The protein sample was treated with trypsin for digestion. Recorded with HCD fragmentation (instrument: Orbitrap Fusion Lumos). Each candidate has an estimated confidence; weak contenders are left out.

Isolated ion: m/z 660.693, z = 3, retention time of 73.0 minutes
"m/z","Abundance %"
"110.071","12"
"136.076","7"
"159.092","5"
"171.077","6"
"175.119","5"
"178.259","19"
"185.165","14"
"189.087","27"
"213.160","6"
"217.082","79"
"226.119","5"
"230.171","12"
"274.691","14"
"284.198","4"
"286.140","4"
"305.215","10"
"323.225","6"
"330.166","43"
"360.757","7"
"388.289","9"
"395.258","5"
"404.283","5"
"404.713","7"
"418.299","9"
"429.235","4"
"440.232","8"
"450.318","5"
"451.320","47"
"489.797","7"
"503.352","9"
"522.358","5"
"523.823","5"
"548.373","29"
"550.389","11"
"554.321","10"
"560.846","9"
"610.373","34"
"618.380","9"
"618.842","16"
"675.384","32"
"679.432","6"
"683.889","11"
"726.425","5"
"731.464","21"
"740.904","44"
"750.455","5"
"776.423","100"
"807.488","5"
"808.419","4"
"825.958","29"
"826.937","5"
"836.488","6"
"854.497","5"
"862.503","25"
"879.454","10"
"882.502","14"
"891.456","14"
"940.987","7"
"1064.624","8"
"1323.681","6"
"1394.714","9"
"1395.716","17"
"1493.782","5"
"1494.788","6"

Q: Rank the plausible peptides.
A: SELVAMLEEEELRK(tmtpro) (very high)

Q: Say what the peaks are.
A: 185.165: internal LV-CO; 189.087: a(2); 213.160: internal LV; 217.082: b(2); 284.198: internal LVA; 305.215: intact tag; 330.166: b(3); 360.757: y(3)^2; 429.235: b(4); 451.320: y(1); 489.797: y(5)^2; 554.321: y(6)^2; 618.842: y(7)^2; 675.384: y(8)^2; 740.904: y(9)^2; 776.423: y(10)^2; 825.958: y(11)^2; 882.502: y(12)^2

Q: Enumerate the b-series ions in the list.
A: b2, b3 and b4.

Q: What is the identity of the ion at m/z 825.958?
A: At m/z 825.958 the ion is y(11)^2, which denotes the last 11 residues (VAMLEEEELRK), charge 2+.

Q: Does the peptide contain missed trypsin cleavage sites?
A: 1 skipped, after R13.